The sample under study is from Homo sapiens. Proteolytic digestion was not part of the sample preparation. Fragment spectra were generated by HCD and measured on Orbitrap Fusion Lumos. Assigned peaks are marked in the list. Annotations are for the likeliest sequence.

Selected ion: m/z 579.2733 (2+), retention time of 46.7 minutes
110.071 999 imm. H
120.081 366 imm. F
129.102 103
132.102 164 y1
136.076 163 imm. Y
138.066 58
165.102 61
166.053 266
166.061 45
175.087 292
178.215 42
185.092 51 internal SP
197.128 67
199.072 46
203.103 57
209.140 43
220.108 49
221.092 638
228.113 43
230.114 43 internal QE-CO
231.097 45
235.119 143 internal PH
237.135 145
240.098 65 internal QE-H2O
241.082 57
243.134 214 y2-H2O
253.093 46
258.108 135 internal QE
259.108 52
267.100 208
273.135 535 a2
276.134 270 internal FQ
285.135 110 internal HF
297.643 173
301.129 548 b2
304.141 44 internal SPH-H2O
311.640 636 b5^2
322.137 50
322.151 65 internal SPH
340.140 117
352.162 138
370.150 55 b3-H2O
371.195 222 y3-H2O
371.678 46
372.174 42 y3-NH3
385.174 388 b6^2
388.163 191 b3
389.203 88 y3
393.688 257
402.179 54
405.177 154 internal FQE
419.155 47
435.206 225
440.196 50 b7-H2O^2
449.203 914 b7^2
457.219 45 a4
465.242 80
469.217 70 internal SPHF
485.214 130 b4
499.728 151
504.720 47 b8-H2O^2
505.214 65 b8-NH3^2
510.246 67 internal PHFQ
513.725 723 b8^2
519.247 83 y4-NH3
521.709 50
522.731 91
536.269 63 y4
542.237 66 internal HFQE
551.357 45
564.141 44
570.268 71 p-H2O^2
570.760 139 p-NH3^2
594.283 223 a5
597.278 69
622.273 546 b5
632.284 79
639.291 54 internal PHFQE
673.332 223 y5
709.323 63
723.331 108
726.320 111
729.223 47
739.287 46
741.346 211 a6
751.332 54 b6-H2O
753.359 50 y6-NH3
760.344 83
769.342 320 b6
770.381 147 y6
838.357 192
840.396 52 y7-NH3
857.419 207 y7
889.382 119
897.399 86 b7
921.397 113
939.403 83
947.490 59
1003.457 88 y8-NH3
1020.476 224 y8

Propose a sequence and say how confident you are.
HYSPHFQEI
Chance of being right: 0.99